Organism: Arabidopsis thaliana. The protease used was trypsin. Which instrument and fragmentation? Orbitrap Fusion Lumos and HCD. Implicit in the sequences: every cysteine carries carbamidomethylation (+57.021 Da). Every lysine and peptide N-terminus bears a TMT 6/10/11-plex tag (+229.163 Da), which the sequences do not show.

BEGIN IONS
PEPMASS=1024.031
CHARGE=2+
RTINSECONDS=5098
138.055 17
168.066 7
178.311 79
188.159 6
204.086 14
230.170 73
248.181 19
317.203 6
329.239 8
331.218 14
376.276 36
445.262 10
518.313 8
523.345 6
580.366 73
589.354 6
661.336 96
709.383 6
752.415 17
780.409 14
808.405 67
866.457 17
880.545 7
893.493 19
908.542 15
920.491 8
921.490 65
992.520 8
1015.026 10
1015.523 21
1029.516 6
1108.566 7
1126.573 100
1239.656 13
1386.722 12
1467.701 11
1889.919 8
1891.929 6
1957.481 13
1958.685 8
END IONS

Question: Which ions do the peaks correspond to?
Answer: 376.276 = y1; 523.345 = y2; 580.366 = y3; 752.415 = y5; 866.457 = y6; 1029.516 = y7; 1126.573 = y8; 1239.656 = y9; 1386.722 = y10; 331.218 = b1; 445.262 = b2; 661.336 = b4; 808.405 = b5; 921.490 = b6; 1467.701 = b11; 1108.566 = y8-18; 518.313 = a3; 780.409 = a5; 893.493 = a6; 1015.026 = p-18^2; 1015.523 = p-17^2; 230.170 = intact tag

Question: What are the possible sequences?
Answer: TNTDFLPYNGDGFK
Probability: 99%

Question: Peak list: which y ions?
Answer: y1, y2, y3, y5, y6, y7, y8, y9 and y10.

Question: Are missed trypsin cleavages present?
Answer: It has none.

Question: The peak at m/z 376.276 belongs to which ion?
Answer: Assignment for m/z 376.276: y1, i.e. the last residue (K), charge 1+.

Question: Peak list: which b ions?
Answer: b1, b2, b4, b5, b6 and b11.